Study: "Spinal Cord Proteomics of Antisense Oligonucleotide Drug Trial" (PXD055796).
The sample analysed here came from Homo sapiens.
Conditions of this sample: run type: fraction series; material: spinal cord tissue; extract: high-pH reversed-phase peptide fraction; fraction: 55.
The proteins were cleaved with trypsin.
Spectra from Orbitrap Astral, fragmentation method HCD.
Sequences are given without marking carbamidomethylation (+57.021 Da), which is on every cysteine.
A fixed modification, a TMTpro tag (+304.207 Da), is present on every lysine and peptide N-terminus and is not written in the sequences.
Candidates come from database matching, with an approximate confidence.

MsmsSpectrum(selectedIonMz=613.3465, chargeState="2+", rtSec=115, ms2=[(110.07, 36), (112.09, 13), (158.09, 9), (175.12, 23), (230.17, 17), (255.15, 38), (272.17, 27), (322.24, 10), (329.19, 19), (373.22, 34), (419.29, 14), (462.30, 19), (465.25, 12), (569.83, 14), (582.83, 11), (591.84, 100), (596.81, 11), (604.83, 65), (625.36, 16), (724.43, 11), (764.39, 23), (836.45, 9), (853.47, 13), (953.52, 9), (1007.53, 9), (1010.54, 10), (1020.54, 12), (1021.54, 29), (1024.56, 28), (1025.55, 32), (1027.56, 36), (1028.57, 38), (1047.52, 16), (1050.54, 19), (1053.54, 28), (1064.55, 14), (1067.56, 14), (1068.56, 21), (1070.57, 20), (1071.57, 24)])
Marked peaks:
y1+ 175.12
y2+ 272.17
y3+ 373.22
y6+ 764.39
b1+ 462.30
b2+ 625.36
b3+ 724.43
b4+ 853.47
y1-NH3+ 158.09
y2-NH3+ 255.15
b4-NH3+ 836.45
parent-NH3++ 604.83
R-NH3 immonium 112.09
Suggested sequence: R[Deamidated]YVETPR - 90%
Modifications: citrullination on R1
Monoisotopic mass: 1224.6787 Da
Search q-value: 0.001
Organism: Homo sapiens
Precursor neutral mass: 1224.678 Da
Order taken from the database: none